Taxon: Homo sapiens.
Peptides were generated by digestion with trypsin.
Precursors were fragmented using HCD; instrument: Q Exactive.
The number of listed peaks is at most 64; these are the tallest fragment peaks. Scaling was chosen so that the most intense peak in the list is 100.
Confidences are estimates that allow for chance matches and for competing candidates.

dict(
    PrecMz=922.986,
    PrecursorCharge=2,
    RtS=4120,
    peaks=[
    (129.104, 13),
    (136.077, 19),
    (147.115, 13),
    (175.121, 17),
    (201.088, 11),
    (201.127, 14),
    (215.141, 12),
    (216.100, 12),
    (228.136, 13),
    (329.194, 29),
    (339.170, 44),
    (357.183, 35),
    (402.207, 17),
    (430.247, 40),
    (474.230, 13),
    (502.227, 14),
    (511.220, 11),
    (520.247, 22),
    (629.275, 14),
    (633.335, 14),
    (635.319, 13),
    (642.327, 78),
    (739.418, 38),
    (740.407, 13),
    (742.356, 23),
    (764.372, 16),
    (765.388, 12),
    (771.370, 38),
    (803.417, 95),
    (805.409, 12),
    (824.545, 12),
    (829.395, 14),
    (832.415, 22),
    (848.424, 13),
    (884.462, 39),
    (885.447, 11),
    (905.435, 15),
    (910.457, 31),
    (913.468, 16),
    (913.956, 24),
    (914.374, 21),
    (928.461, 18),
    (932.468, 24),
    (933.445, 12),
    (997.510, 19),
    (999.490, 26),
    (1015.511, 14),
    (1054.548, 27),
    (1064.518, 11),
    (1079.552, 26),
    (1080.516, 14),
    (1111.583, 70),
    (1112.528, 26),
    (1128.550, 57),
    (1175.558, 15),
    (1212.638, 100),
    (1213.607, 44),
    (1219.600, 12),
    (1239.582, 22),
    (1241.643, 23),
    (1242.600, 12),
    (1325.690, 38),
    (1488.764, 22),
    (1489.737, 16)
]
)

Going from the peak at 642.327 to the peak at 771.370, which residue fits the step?
The step is 129.043; glutamate (E) has residue mass 129.043 and matches it.

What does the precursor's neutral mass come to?
Neutral mass = 2 × (m/z − 1.00728) = 1843.957 Da.

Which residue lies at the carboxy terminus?
That is arginine (R).

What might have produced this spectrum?
EVQYLTGGLIEPDTPGR (confident)

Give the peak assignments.
136.077: Imm-Y
175.121: y1
201.127: a2
215.141: internal LT
216.100: internal TGG
228.136: internal VQ
329.194: y3
339.170: b3-H2O
357.183: b3
430.247: y4
502.227: b4-H2O
520.247: b4
633.335: b5
642.327: y6
771.370: y7
848.424: b8
884.462: y8
1054.548: y10
1111.583: y11
1212.638: y12
1488.764: y14

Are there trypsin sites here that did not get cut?
No site was missed.